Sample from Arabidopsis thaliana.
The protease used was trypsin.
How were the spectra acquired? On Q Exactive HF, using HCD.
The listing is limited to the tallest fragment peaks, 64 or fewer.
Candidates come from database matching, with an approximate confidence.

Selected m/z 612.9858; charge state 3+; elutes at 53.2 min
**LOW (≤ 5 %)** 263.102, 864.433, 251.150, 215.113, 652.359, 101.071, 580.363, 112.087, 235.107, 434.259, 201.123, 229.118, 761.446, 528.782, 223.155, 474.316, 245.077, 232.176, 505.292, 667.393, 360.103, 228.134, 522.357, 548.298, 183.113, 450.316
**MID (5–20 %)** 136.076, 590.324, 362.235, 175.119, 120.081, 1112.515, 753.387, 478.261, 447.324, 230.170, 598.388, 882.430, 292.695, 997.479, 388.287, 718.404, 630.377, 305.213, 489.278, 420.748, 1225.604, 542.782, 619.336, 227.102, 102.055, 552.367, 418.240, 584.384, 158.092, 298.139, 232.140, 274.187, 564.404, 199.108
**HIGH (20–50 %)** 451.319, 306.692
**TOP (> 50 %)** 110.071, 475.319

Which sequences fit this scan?
(tmtpro)-GLHLDDEYTASVGR - 0.99

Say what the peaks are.
110.071: H immonium, 475.319: b2+, 306.692: b3++, 136.076: Y immonium, 590.324: y6+, 362.235: b1+, 175.119: y1+, 753.387: y7+, 478.261: b6++, 447.324: a2+, 882.430: y8+, 305.213: whole tag, 489.278: y5+, 420.748: b5++, 542.782: b7++, 102.055: E immonium, 418.240: y4+, 584.384: a3+, 158.092: y1-NH3+, 232.140: y2+, 251.150: int. LH, 215.113: y2-NH3+, 112.087: R-NH3 immonium, 201.123: int. LD-CO, 229.118: int. LD, 223.155: int. LH-CO, 245.077: int. DE, 360.103: int. DDE

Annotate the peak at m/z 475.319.
The ion b2+ accounts for m/z 475.319: the first 2 residues (GL), charge 1+.

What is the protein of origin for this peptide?
F28J7.36 protein (F28J7.36, Q9SGI2), residues 223 to 236; number of other genes with the same peptide: 3.

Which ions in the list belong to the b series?
b1, b2, b3, b5, b6 and b7.